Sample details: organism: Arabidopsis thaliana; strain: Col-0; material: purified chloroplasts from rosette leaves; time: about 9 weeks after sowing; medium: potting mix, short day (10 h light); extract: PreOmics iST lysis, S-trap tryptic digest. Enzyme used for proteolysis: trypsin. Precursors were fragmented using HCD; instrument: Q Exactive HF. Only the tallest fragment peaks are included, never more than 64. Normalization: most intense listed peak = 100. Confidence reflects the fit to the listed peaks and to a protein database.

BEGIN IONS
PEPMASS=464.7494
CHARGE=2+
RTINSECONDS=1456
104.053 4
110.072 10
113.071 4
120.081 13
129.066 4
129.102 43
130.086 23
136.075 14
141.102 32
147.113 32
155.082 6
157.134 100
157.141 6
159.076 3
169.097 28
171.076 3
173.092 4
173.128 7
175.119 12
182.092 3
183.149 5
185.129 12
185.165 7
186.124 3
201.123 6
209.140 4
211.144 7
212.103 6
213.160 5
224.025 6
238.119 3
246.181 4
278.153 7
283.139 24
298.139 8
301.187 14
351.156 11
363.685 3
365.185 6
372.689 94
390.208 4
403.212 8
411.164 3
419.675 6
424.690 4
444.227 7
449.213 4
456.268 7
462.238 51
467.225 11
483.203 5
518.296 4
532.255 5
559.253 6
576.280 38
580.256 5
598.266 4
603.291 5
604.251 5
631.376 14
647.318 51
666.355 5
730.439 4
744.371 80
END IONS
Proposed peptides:
  AIPANPSMK (prob. 0.99)
Chemical formula: C40H69N11O12S; Calculated monoisotopic mass: 927.4848 Da; Error: -0.6 ppm; Cleavages seen: 7 of 8; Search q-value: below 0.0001; Order not shown by the fragments: A1-I2
Marked peaks: imm. M 104.053, y1-H2O+ 129.102, y1-NH3+ 130.086, internal PA-CO 141.102, y1+ 147.113, a2+ 157.134, internal PA 169.097, internal IP-CO 183.149, b2+ 185.129, internal IP 211.144, internal NP 212.103, y2+ 278.153, internal PAN 283.139, y7-H2O++ 363.685, y3+ 365.185, y7++ 372.689, y4-H2O+ 444.227, y4+ 462.238, internal PANPS 467.225, y5-NH3+ 559.253, y5+ 576.280, internal PANPSM 598.266, y6+ 647.318, y7+ 744.371